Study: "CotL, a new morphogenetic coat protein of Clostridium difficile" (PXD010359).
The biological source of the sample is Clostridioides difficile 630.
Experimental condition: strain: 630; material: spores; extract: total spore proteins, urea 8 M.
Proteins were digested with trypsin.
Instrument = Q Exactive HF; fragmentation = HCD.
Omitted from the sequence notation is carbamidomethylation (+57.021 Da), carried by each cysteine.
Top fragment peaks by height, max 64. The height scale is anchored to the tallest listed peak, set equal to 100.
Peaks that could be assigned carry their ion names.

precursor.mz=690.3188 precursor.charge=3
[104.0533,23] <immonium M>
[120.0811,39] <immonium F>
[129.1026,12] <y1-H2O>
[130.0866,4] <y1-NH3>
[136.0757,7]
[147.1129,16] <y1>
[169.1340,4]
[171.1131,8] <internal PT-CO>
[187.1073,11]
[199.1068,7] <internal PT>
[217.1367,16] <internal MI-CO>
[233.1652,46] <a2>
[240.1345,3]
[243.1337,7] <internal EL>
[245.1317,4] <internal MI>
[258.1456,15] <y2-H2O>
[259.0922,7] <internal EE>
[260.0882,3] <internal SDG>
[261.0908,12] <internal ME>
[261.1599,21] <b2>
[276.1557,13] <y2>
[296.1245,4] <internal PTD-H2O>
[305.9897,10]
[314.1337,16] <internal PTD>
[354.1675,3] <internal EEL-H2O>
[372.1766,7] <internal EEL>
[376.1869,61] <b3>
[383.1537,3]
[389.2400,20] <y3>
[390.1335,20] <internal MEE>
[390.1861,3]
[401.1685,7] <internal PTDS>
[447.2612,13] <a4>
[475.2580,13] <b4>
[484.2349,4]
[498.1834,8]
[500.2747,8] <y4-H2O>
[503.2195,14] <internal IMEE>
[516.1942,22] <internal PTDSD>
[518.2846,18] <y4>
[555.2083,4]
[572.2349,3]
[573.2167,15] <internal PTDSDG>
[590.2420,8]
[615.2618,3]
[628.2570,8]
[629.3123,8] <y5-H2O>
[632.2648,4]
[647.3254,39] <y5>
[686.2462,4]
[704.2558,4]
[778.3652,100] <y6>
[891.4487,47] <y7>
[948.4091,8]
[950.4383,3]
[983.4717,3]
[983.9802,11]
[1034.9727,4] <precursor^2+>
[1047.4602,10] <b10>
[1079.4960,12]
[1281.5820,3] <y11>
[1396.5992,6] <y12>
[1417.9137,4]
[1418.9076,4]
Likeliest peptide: FIDVPTDSDGMIMEELEK (99%)
Modifications: none
Explained intensity: 84%
Bond coverage: 13 of 17
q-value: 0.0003
Species: Clostridioides difficile
Precursor neutral mass: 2067.935 Da